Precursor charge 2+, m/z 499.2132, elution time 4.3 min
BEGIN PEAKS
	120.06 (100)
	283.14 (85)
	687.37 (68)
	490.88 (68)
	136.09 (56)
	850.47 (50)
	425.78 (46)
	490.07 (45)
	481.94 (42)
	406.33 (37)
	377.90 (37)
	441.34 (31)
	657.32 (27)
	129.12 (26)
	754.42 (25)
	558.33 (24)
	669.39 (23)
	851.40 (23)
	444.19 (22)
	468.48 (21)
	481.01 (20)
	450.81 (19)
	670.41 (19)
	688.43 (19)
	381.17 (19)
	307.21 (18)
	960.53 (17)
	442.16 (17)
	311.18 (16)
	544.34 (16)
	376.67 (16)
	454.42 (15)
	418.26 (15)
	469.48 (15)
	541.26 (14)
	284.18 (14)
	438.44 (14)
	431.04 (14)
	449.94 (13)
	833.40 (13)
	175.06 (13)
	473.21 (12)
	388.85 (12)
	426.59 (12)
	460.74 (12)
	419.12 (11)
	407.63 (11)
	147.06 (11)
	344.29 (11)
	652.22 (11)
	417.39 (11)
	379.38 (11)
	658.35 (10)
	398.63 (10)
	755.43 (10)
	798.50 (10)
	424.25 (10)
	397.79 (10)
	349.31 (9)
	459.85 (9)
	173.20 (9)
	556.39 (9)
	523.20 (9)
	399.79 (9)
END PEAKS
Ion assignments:
y1 147.06
y2 307.21
y3 444.19
y4 558.33
y5 687.37
y5 2+ 344.29
y6 850.47
y6 2+ 425.78
b2 311.18
y1-H2O 129.12
y4-NH3 541.26
y5-H2O 669.39
a2 283.14
b6-H2O or y6-NH3 833.40
precursor-H2O 2+ 490.07
immonium Y 136.09
y5 isotope 688.43
Putative peptide: FYENHC[Carbamidomethyl]K (0.99)
Elemental formula: C44H60N12O13S | Cleavages seen: 6 of 6

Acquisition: Species: Homo sapiens. Sample details: material: cerebrospinal fluid; clinical group: preeclampsia. enzyme=trypsin. Instrument for these spectra: Orbitrap Fusion Lumos. Fragment tolerance: 0.5 m/z.